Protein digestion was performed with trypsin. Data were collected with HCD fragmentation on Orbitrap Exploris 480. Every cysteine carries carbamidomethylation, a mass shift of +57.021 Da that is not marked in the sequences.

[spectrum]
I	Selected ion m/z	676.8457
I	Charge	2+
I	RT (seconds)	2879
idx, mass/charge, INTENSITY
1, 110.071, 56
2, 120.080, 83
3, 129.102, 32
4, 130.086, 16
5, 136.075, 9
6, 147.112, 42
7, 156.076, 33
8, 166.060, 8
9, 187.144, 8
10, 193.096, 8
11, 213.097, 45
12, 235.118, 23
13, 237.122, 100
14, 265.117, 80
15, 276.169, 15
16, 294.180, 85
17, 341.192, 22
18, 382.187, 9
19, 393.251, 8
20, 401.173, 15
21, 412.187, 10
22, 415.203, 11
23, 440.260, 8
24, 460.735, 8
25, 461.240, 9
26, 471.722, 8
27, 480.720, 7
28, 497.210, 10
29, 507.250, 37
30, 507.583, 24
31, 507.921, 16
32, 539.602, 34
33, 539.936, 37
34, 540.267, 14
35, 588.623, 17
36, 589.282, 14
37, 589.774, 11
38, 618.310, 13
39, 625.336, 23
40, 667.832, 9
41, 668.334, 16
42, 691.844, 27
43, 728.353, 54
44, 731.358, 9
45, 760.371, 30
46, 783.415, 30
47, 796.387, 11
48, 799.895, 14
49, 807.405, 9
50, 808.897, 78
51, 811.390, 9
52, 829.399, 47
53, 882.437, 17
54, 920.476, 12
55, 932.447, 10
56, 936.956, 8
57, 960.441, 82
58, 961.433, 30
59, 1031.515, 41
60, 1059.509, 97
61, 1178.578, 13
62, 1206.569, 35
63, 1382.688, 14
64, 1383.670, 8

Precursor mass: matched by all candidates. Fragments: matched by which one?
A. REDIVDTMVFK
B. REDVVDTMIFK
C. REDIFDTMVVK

A

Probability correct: 99%
Matched peaks:
1059.509,b9
294.180,y2
120.080,imm(F)
960.441,b8
728.353,b6
829.399,b7
147.112,y1
1031.515,a9
1206.569,b10
129.102,y1-H2O
625.336,y5
668.334,precursor-NH3²⁺
130.086,y1-NH3
276.169,y2-H2O
401.173,b3
1178.578,y10-H2O
415.203,b7²⁺
932.447,a8
667.832,precursor-H2O²⁺
811.390,b7-H2O
393.251,y3
471.722,b8-H2O²⁺
480.720,b8²⁺